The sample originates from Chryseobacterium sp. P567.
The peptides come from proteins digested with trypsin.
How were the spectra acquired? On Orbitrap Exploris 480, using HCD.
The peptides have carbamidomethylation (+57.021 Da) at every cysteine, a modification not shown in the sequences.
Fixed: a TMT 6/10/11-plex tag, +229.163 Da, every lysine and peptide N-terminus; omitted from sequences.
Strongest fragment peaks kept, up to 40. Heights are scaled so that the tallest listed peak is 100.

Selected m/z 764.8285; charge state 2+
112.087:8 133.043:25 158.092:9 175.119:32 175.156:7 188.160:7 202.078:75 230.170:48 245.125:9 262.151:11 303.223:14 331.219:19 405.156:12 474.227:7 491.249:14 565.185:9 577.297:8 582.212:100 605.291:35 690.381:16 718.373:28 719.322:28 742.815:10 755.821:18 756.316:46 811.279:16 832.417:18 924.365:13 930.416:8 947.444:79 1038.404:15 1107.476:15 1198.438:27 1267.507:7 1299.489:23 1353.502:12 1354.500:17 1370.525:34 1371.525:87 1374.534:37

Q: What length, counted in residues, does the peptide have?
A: The peptide is 10 residues long.

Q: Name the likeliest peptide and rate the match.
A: TCNLNDCCSR - 0.99

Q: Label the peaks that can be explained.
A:
- Imm-R-NH3, 112.087
- Imm-C(cam), 133.043
- y1-NH3, 158.092
- y1, 175.119
- whole tag, 230.170
- y2-NH3, 245.125
- y2, 262.151
- a1, 303.223
- b1, 331.219
- y3-NH3, 405.156
- b2, 491.249
- y4-NH3, 565.185
- a3, 577.297
- y4, 582.212
- b3, 605.291
- a4, 690.381
- b4, 718.373
- parent-H2O²⁺, 755.821
- parent-NH3²⁺, 756.316
- y6, 811.279
- b5, 832.417
- y7, 924.365
- b6-NH3, 930.416
- b6, 947.444
- y8, 1038.404
- b7, 1107.476
- y9, 1198.438
- b8, 1267.507

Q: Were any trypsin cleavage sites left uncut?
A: Zero.

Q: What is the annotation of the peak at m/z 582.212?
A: The peak at m/z 582.212 is assigned to y4, which represents the last 4 residues (CCSR), charge 1+.